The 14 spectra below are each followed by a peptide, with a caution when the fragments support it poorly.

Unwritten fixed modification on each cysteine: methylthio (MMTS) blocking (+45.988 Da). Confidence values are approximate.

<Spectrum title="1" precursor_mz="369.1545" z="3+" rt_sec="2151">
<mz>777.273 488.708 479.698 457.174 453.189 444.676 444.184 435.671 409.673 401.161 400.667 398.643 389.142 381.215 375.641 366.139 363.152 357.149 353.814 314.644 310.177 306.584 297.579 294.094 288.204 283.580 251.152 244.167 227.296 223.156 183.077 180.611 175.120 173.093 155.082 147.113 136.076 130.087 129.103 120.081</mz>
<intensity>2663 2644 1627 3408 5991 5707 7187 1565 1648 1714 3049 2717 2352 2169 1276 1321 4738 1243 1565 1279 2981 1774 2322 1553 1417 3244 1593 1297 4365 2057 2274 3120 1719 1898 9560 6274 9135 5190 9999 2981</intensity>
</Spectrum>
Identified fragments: 129.103 [y_1-18], 136.076 [imm. Y], 444.184 [y_8-18^2], 147.113 [y_1], 453.189 [y_8^2], 444.676 [y_8-17^2], 130.087 [y_1-17], 363.152 [p-18^3], 400.667 [y_7-18^2], 310.177 [y_2], 488.708 [y_9^2], 183.077 [b_2-18], 381.215 [y_3], 173.093 [a_2], 401.161 [y_7-17^2], 409.673 [y_7^2], 479.698 [y_9-18^2]
Sequences that fit:
- EASGDNLAYK, carrying a calcium ion in place of two protons (+37.947 Da) at an undetermined site (high)
Measured neutral mass: 1104.442 Da

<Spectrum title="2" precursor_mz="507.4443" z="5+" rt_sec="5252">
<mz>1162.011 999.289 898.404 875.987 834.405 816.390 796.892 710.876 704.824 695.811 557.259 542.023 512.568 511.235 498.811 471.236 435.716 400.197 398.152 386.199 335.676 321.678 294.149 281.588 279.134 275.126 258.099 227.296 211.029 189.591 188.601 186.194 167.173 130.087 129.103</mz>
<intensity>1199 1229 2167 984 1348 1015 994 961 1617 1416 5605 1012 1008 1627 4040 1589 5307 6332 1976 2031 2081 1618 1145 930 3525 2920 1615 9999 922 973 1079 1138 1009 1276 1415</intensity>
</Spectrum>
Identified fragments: 400.197 [b_7^2], 557.259 [b_5], 435.716 [b_8^2], 279.134 [b_5^2], 275.126 [b_2], 898.404 [y_8], 335.676 [b_6^2], 398.152 [internal MEH], 511.235 [internal IMEH], 704.824 [y_12^2], 471.236 [b_9^2], 695.811 [y_12-18^2], 129.103 [y_1-18], 834.405 [y_8-64], 130.087 [y_1-17], 294.149 [y_2]
Sequences that fit:
- HHPGQIEAAAIMEHILDGS(-h2o)SYM(ox)K (very low)
- HHPGQIEAAAIMEHILDGSS(-h2o)YM(ox)K (very low)
- HHPGQIEAAAIMEHILD(-h2o)GSSYM(ox)K (very low)
The peaks do not settle the modification site.
Measured neutral mass: 2532.185 Da

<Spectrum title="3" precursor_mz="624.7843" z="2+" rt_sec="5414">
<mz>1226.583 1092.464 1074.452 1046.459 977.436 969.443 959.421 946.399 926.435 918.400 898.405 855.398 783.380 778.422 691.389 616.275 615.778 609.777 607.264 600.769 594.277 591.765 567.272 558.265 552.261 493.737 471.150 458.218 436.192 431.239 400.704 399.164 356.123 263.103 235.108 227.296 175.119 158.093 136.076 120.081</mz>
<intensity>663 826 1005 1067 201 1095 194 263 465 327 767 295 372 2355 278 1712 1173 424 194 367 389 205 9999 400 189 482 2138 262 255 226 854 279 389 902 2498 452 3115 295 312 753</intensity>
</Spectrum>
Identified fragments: 567.272 [y_10^2], 175.119 [y_1], 235.108 [a_2], 778.422 [y_7], 471.150 [b_4], 616.275 [p-17^2], 615.778 [p-18^2], 969.443 [y_9-17], 1046.459 [a_10], 1074.452 [b_10], 263.103 [b_2], 898.405 [y_8-17], 120.081 [imm. F], 493.737 [y_9^2], 558.265 [y_10-18^2], 356.123 [internal FAD(na)], 918.400 [a_9], 158.093 [y_1-17], 691.389 [y_6], 946.399 [b_9], 458.218 [y_8^2], 431.239 [y_4]
Sequences that fit:
- DFADSFLGAQR plus a sodium ion in place of a proton (+21.982 Da), site not determined (high)
Measured neutral mass: 1247.554 Da

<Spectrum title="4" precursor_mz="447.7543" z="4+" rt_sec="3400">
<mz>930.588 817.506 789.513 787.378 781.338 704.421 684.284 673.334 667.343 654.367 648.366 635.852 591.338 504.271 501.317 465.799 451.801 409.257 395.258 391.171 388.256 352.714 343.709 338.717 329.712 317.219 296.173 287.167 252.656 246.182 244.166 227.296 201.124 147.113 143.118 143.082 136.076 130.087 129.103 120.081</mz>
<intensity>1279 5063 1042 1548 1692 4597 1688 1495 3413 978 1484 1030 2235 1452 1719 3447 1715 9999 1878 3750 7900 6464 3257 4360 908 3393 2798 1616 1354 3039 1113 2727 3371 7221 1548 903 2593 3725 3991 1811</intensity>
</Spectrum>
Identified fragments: 409.257 [b_7^2], 388.256 [y_4], 147.113 [y_1], 352.714 [b_6^2], 817.506 [b_7], 704.421 [b_6], 129.103 [y_1-18], 130.087 [y_1-17], 465.799 [b_8^2], 317.219 [y_3], 201.124 [internal SI], 343.709 [b_6-18^2], 246.182 [y_2], 296.173 [b_5^2], 591.338 [b_5], 501.317 [b_9^2], 287.167 [b_5-18^2], 787.378 [y_8], 673.334 [y_7], 252.656 [b_4^2], 930.588 [b_8], 789.513 [a_7], 143.082 [internal AA]
Sequences that fit:
- RPIHSILIANN(-nh3)GMAAVK (low)
- RPIHSILIAN(-nh3)NGMAAVK (very low)
The peaks do not settle the modification site.
Measured neutral mass: 1786.988 Da

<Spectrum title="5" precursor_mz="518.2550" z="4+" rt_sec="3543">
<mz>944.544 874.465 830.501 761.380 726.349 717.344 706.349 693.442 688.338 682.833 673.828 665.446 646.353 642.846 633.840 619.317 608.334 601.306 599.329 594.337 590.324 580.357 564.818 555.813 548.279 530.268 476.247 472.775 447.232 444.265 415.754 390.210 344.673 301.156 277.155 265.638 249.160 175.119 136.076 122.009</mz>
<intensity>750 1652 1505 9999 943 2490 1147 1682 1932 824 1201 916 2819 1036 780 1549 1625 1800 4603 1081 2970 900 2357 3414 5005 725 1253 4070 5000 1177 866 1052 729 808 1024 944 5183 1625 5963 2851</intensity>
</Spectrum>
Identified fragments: 548.279 [y_5], 447.232 [y_4], 599.329 [b_12-18^2], 472.775 [b_9^2], 555.813 [b_11-18^2], 717.344 [b_14-18^2], 564.818 [b_11^2], 688.338 [y_7-18], 601.306 [y_6-18], 693.442 [b_6], 175.119 [y_1], 608.334 [b_12^2], 619.317 [y_6], 830.501 [b_7], 673.828 [b_13-18^2], 444.265 [b_8^2], 706.349 [y_7], 390.210 [y_3], 265.638 [y_5-18^2], 726.349 [b_14^2], 665.446 [a_6], 580.357 [b_5], 415.754 [b_7^2], 682.833 [b_13^2], 301.156 [y_6-18^2], 944.544 [b_9], 344.673 [y_7-18^2], 530.268 [y_5-18]
Sequences that fit:
- (+26)-RVLGQLHGGPSSCSATGTNR (moderate)
Measured neutral mass: 2068.991 Da

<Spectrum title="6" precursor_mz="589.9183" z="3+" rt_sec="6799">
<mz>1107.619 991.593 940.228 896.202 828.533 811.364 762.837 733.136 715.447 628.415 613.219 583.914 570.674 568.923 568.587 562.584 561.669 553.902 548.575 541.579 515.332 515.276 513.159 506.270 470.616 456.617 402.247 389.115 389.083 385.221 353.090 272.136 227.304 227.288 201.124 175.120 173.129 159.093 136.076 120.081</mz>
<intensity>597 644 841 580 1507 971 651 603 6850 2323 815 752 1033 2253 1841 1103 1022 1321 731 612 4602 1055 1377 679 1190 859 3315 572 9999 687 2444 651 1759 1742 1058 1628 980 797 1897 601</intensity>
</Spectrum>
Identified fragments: 715.447 [y_6], 515.332 [y_4], 402.247 [y_3], 628.415 [y_5], 568.923 [p-64^3 iso1], 136.076 [imm. Y], 568.587 [p-64^3], 175.120 [y_1], 828.533 [y_7], 940.228 [b_7], 583.914 [p-18^3], 385.221 [y_3-17], 272.136 [y_2-17], 991.593 [y_8]
Sequences that fit:
- M(ox)PCTEDYLSLILNR + a calcium ion in place of two protons (+37.947 Da) (site open) (high)
Species: Bos taurus; Measured neutral mass: 1766.733 Da

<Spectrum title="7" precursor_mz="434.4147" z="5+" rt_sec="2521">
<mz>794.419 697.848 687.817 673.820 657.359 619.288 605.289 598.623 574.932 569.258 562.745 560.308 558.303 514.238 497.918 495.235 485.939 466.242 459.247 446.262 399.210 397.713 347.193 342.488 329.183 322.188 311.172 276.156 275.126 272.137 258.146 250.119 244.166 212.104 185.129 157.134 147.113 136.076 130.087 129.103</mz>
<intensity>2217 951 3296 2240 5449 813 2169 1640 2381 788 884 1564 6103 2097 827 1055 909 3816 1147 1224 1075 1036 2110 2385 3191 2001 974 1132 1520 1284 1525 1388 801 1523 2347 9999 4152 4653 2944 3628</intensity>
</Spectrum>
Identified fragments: none made
Sequences that fit: no reliable match
Measured neutral mass: 2167.037 Da

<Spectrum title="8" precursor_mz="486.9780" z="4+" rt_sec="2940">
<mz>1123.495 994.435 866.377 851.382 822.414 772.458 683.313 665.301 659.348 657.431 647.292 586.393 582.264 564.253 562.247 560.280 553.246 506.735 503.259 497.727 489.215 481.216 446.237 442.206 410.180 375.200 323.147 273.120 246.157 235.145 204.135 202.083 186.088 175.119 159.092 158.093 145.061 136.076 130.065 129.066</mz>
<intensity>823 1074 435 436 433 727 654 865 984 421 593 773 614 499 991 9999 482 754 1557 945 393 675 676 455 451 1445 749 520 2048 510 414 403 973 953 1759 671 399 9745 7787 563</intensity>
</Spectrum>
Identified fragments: 560.280 [y_6], 136.076 [imm. Y], 246.157 [y_2], 159.092 [imm. W], 503.259 [y_5], 375.200 [y_3], 562.247 [b_11^2], 659.348 [y_7], 186.088 [b_2], 175.119 [y_1], 665.301 [b_7], 1123.495 [b_11], 323.147 [b_3], 446.237 [y_4], 481.216 [b_5], 158.093 [a_2], 582.264 [b_6], 647.292 [b_7-18], 129.066 [internal GA], 273.120 [internal SGQ], 564.253 [b_6-18], 553.246 [b_11-18^2], 442.206 [internal ATT(-h2o)W], 410.180 [b_4], 851.382 [b_8], 822.414 [y_8], 145.061 [internal SG], 489.215 [b_10-18^2]
Sequences that fit:
- NAHSATT(-h2o)WSGQYVGGAEAR (low)
- NAHSATTWS(-h2o)GQYVGGAEAR (very low)
- NAHSAT(-h2o)TWSGQYVGGAEAR (very low)
The peaks do not settle the modification site.
Species: Streptomyces avidinii; Measured neutral mass: 1943.883 Da

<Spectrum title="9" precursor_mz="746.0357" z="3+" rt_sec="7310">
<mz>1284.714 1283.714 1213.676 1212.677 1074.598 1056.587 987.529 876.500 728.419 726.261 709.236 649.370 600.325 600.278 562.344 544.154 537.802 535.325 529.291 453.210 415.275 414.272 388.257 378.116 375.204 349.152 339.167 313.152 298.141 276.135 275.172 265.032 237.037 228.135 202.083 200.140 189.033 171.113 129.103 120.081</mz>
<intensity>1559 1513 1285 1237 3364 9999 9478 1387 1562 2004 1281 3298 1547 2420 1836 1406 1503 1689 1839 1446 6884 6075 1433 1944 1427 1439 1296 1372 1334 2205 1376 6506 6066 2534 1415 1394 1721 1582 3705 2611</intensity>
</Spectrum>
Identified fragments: none made
Sequences that fit: unassigned
Measured neutral mass: 2235.085 Da

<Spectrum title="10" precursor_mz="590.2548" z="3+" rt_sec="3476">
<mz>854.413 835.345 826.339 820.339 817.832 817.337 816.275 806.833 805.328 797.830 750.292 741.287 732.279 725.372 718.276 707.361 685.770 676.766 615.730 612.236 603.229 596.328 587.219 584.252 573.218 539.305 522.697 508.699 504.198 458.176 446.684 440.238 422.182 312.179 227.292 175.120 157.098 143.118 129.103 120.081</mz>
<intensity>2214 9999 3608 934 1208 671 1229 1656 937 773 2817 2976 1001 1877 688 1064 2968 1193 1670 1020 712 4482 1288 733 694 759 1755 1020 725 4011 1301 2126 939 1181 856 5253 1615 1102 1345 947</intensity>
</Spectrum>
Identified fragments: 835.345 [y_14^2], 175.120 [y_1], 596.328 [y_5], 826.339 [y_14-18^2], 741.287 [y_12-18^2], 685.770 [y_11^2], 750.292 [y_12^2], 854.413 [y_7], 440.238 [y_3], 725.372 [y_6], 806.833 [y_13^2], 157.098 [b_2], 129.103 [a_2], 676.766 [y_11-18^2], 312.179 [y_2], 707.361 [y_6-18], 612.236 [y_10^2], 120.081 [imm. F], 797.830 [b_14^2], 539.305 [y_4], 584.252 [p-18^3], 603.229 [y_10-18^2]
Sequences that fit:
- VGIEFSEDEEGVQHR with a potassium ion in place of a proton (+37.956 Da) (unlocalised) (high)
Measured neutral mass: 1767.743 Da

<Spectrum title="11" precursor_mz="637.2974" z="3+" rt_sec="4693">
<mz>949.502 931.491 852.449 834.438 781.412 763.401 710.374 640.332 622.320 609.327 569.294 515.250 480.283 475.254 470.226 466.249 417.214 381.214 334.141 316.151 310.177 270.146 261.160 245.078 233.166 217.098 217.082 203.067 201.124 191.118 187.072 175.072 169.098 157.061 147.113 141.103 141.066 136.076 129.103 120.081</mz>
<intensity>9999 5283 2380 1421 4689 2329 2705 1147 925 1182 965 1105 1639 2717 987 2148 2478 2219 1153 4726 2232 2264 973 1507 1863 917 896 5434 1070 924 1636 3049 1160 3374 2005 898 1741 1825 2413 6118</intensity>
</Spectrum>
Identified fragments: 949.502 [y_9], 120.081 [imm. F], 203.067 [b_2], 931.491 [y_9-18], 316.151 [b_3], 781.412 [y_7], 175.072 [a_2], 475.254 [y_9^2], 710.374 [y_6], 129.103 [y_1-18], 852.449 [y_8], 763.401 [y_7-18], 310.177 [y_2], 381.214 [y_3], 466.249 [y_9-18^2], 147.113 [y_1], 233.166 [internal LF-28], 136.076 [imm. Y], 480.283 [y_4], 187.072 [internal AD], 245.078 [internal DE], 834.438 [y_8-18], 609.327 [y_5], 169.098 [internal PA], 334.141 [internal FAD], 470.226 [internal PAATE], 261.160 [internal LF], 569.294 [internal PAATEV], 141.103 [internal PA-28], 217.082 [internal DE-28]
Sequences that fit:
- SDLFADES(-h2o)NPAATEVAYK (very low)
- SDLFAD(-h2o)ESNPAATEVAYK (very low)
- SDLFADE(-h2o)SNPAATEVAYK (very low)
The peaks do not settle the modification site.
Measured neutral mass: 1908.870 Da

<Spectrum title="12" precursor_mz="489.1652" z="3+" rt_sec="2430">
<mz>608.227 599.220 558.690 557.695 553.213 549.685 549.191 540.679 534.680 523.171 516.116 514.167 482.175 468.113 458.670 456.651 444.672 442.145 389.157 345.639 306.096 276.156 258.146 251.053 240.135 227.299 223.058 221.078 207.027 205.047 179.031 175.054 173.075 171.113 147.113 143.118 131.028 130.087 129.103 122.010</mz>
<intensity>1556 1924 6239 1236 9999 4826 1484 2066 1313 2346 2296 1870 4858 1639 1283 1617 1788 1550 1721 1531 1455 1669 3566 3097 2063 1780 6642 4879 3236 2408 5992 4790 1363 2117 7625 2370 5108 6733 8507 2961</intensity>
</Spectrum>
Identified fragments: 553.213 [y_5], 129.103 [y_1-18], 147.113 [y_1], 130.087 [y_1-17], 223.058 [a_2], 558.690 [y_10^2], 179.031 [internal GC-28], 482.175 [y_4], 549.685 [y_10-18^2], 258.146 [y_2-18], 207.027 [internal GC], 251.053 [b_2], 143.118 [internal VA-28], 523.171 [y_9^2], 171.113 [internal VA], 599.220 [y_11-18^2], 514.167 [y_9-18^2], 389.157 [y_7^2], 276.156 [y_2], 456.651 [y_8-18^2], 608.227 [y_11^2], 345.639 [y_6^2]
Sequences that fit:
- TCVADESHAGCEK with an aluminium ion in place of three protons (+23.958 Da) (unlocalised) (high)
Species: Bos taurus; Measured neutral mass: 1464.474 Da

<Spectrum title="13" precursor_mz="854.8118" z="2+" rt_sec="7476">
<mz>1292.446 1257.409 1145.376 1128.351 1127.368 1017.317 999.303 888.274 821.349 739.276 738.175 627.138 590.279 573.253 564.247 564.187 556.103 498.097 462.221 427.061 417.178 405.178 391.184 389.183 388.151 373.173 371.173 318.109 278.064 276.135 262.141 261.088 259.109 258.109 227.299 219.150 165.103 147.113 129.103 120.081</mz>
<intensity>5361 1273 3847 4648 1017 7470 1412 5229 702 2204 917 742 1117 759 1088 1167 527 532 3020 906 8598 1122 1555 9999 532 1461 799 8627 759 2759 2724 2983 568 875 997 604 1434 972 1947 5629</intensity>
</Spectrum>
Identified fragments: 389.183 [a_4], 318.109 [b_3], 417.178 [b_4], 1017.317 [y_8], 120.081 [imm. F], 1292.446 [y_10], 888.274 [y_7], 1128.351 [y_9-17], 1145.376 [y_9], 462.221 [y_4], 261.088 [b_2], 276.135 [internal FQ], 262.141 [y_2], 739.276 [y_6], 129.103 [y_1-18], 391.184 [y_3], 373.173 [y_3-18], 999.303 [y_8-18], 564.187 [y_9-18^2], 405.178 [internal FQE], 590.279 [y_5], 564.247 [b_5], 1127.368 [y_9-18], 147.113 [y_1], 427.061 [internal CCQ], 258.109 [internal QE], 278.064 [internal CQ], 573.253 [y_5-17], 821.349 [b_7], 498.097 [internal CCQA], 556.103 [internal QECC]
Sequences that fit:
- YN(-nh3)GVFQECCQAEDK (moderate)
Measured neutral mass: 1707.609 Da

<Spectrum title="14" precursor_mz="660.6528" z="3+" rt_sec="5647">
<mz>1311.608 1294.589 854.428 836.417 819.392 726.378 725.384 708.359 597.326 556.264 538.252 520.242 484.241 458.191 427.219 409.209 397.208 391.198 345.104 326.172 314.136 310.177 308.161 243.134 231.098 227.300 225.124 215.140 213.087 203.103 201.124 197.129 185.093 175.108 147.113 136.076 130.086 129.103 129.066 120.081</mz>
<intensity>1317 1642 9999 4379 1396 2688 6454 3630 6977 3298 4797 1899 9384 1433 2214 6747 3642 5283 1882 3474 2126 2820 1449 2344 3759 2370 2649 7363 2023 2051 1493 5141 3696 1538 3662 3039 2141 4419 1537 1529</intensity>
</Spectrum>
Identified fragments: 854.428 [y_7], 484.241 [y_4], 215.140 [a_2], 597.326 [y_5], 725.384 [y_6], 129.103 [y_1-18], 836.417 [y_7-18], 231.098 [internal TE], 185.093 [internal TT-18], 147.113 [y_1], 397.208 [y_3], 708.359 [y_6-17], 326.172 [b_3-18], 556.264 [b_5-18], 136.076 [imm. Y], 310.177 [y_2], 225.124 [b_2-18], 243.134 [b_2], 427.219 [b_4-18], 130.086 [y_1-17], 203.103 [internal TT], 213.087 [internal TE-18], 175.108 [internal TT-28], 201.124 [internal IS]
Sequences that fit:
- ELTTEIDN(-nh3)NIEQISSYK (very low)
- ELTTEIDNN(-nh3)IEQISSYK (very low)
The peaks do not settle the modification site.
Measured neutral mass: 1978.937 Da

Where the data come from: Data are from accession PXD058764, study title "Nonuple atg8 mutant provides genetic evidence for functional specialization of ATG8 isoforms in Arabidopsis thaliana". The specimen is from Arabidopsis thaliana. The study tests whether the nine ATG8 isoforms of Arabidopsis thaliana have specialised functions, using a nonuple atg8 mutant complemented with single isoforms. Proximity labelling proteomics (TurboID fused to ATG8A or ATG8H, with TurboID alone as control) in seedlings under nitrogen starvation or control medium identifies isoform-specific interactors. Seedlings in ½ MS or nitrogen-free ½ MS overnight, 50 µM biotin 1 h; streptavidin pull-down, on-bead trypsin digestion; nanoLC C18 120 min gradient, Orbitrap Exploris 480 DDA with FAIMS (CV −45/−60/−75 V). Sample conditions: strain: Col-0; material: seedlings, 7-day-old; extract: streptavidin pull-down of biotinylated proteins, on-bead trypsin digest. The proteins had been digested by trypsin. The instrument was Orbitrap Exploris 480, and the fragmentation method was HCD.